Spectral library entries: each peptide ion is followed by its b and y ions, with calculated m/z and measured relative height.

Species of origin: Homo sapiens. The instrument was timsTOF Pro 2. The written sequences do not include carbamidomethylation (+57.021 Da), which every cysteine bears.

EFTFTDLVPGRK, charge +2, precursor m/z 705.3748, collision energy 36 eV
• (277.118 | 15) <b2>
• (378.166 | 25) <b3>
• (457.288 | 100) <y4>
• (556.357 | 27) <y5>
• (626.282 | 13) <b5>
• (669.441 | 22) <y6>
• (741.309 | 10) <b6>
• (784.468 | 23) <y7>
• (854.393 | 5) <b7>
• (885.515 | 22) <y8>
• (953.461 | 19) <b8>
• (1032.584 | 12) <y9>
• (1133.631 | 10) <y10>
• (1263.637 | 13) <b11>

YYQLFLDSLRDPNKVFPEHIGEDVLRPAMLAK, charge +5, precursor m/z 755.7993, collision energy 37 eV
• (327.134 | 91) <b2>
• (455.193 | 67) <b3>
• (499.813 | 34) <y9++>
• (557.326 | 38) <y10++>
• (568.277 | 58) <b4>
• (621.847 | 57) <y11++>
• (630.364 | 29) <y6>
• (650.340 | 84) <b10++>
• (650.358 | 87) <y12++>
• (706.900 | 50) <y13++>
• (707.854 | 45) <b11++>
• (715.345 | 100) <b5>
• (775.430 | 42) <y14++>
• (786.465 | 11) <y7>
• (888.477 | 96) <y16++>
• (899.549 | 21) <y8>
• (926.983 | 20) <b15++>
• (962.011 | 44) <y17++>
• (1011.546 | 59) <y18++>
• (1049.044 | 29) <b17++>
• (1075.593 | 46) <y19++>
• (1238.655 | 26) <y22++>
• (1242.688 | 22) <y11>
• (1299.673 | 32) <b10>
• (1299.709 | 25) <y12>
• (1331.669 | 12) <b22++>
• (1414.700 | 11) <b11>

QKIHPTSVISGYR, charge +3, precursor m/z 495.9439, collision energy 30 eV
• (338.182 | 4) <y2>
• (370.245 | 18) <b3>
• (391.214 | 22) <y7++>
• (395.204 | 43) <y3>
• (482.236 | 100) <y4>
• (490.264 | 11) <y9++>
• (507.304 | 5) <b4>
• (546.314 | 14) <b10++>
• (595.320 | 67) <y5>
• (615.336 | 5) <y11++>
• (694.388 | 19) <y6>
• (781.420 | 30) <y7>
• (792.436 | 5) <b7>
• (882.468 | 31) <y8>
• (891.505 | 10) <b8>
• (979.521 | 26) <y9>
• (1116.580 | 23) <y10>

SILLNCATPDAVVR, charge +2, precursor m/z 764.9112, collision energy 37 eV
• (201.123 | 28) <b2>
• (274.187 | 37) <y2>
• (314.207 | 86) <b3>
• (373.256 | 11) <y3>
• (427.292 | 55) <b4>
• (444.293 | 36) <y4>
• (541.334 | 27) <b5>
• (656.373 | 100) <y6>
• (701.365 | 45) <b6>
• (757.420 | 33) <y7>
• (828.457 | 47) <y8>
• (873.450 | 11) <b8>
• (988.488 | 73) <y9>
• (1085.530 | 23) <b10>
• (1102.531 | 26) <y10>
• (1215.615 | 24) <y11>